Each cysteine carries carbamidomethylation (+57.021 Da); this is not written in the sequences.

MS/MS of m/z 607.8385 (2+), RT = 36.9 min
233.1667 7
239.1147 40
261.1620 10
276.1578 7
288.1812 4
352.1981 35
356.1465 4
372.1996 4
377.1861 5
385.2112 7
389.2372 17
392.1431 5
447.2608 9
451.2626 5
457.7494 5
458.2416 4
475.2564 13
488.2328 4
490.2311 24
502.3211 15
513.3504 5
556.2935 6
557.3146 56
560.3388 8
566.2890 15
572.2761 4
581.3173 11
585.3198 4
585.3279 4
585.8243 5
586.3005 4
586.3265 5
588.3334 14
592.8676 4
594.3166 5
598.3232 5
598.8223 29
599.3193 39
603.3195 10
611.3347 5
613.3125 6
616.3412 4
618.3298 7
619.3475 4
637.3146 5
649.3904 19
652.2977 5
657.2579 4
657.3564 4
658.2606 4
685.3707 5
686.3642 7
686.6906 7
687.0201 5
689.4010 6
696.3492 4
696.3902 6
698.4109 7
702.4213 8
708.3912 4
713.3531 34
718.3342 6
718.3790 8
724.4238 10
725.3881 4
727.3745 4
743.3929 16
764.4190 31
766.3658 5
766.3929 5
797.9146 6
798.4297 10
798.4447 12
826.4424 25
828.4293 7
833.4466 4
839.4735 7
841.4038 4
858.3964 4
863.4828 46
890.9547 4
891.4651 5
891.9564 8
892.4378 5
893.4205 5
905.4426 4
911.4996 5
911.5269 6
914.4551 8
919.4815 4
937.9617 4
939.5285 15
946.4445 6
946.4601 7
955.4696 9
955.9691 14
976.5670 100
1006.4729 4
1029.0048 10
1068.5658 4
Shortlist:
1. THLVDFLLEK - 0.90
2. THLVDFLIEK - 0.05
These differ only by I and L, which have the same mass.
Mods: none
Precursor mass error: -6.8 ppm
What each peak is under the best match:
  276.1578 y2
  389.2372 y3
  502.3211 y4
  649.3904 y5
  764.4190 y6
  863.4828 y7
  976.5670 y8
  557.3146 y9++
  239.1147 b2
  352.1981 b3
  451.2626 b4
  566.2890 b5
  713.3531 b6
  826.4424 b7
  939.5285 b8
  1068.5658 b9
  798.4447 a7
  911.5269 a8
  599.3193 p-NH3++
  475.2564 int LVDF

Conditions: Sample: Flavobacterium sp. F52. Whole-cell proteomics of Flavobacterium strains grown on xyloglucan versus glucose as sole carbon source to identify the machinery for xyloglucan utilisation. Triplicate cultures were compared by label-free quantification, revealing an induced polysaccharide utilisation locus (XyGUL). Recorded for this sample: strain: DSM2064 (UW101); material: whole cells; medium: minimal A medium with xyloglucan. The enzyme used for digestion was trypsin. Spectra from Orbitrap Fusion.